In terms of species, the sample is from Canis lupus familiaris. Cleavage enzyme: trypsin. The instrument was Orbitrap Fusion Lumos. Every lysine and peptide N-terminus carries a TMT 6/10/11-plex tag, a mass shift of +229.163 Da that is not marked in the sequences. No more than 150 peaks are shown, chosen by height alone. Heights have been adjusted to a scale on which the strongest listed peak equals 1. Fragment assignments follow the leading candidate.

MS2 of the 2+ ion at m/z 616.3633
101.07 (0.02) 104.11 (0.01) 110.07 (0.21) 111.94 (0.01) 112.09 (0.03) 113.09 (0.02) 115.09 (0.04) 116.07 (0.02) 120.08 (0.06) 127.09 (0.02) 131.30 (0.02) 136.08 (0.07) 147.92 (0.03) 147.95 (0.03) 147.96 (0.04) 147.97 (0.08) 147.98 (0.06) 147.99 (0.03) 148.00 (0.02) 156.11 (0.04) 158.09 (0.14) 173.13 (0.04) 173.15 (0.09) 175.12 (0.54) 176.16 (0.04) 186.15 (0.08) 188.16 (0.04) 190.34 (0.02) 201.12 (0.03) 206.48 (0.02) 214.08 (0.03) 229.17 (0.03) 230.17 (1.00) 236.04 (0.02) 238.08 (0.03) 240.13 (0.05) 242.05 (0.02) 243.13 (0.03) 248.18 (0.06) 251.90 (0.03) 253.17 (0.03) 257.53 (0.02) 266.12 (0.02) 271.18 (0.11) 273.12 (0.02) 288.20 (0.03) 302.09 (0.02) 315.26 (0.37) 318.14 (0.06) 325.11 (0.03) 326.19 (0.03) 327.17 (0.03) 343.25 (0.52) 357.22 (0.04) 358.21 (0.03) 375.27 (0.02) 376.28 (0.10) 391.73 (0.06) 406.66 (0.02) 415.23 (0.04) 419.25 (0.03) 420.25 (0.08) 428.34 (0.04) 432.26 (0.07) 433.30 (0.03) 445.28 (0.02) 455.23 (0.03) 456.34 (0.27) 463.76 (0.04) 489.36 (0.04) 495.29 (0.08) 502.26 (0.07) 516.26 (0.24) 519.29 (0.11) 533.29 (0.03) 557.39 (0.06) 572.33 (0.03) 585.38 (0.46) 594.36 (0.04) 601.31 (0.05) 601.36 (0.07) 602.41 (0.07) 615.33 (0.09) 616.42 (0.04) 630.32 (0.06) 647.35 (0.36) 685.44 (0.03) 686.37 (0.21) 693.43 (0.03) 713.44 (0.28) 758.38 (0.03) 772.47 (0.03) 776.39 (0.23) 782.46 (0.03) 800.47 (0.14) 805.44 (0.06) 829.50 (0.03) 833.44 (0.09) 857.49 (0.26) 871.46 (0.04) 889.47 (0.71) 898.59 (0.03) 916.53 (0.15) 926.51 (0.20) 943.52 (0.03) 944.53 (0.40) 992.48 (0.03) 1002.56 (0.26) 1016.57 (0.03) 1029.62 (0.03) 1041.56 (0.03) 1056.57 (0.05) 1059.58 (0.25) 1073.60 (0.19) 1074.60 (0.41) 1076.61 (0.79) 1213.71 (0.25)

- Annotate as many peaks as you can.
  175.12 (y1 +R) | 288.20 (y2 +L) | 432.26 (y4 +GS) | 519.29 (y5 +S) | 647.35 (y6 +Q) | 776.39 (y7 +E) | 889.47 (y8 +L) | 343.25 (b1 +I) | 456.34 (b2 +L) | 585.38 (b3 +E) | 713.44 (b4 +Q) | 800.47 (b5 +S) | 857.49 (b6 +G) | 944.53 (b7 +S) | 158.09 (y1-NH3) | 271.18 (y2-NH3) | 357.22 (y3-H2O) | 358.21 (y3-NH3) | 415.23 (y4-NH3) | 502.26 (y5-NH3) | 630.32 (y6-NH3) | 758.38 (y7-H2O) | 871.46 (y8-H2O) | 782.46 (b5-H2O) | 926.51 (b7-H2O) | 315.26 (a1) | 428.34 (a2) | 557.39 (a3) | 685.44 (a4) | 829.50 (a6) | 916.53 (a7) | 173.13 (int. SL-CO) | 201.12 (int. SL) | 243.13 (int. LE) | 273.12 (int. QSG) | 101.07 (immonium Q) | 112.09 (immonium R-NH3) | 230.17 (tag ion)

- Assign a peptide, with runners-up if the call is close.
  1. ILEQSGSLR: confident

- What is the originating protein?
  L-gulonate 3-dehydrogenase (A0A8C0PCF9), residues 169 to 177; the same sequence is also encoded elsewhere (other genes: 4).

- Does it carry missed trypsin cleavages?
  Missed sites: 0.

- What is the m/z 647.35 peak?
  It is y6 at m/z 647.35: the last 6 residues (QSGSLR), charge 1+.

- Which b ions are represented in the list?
  b1, b2, b3, b4, b5, b6 and b7.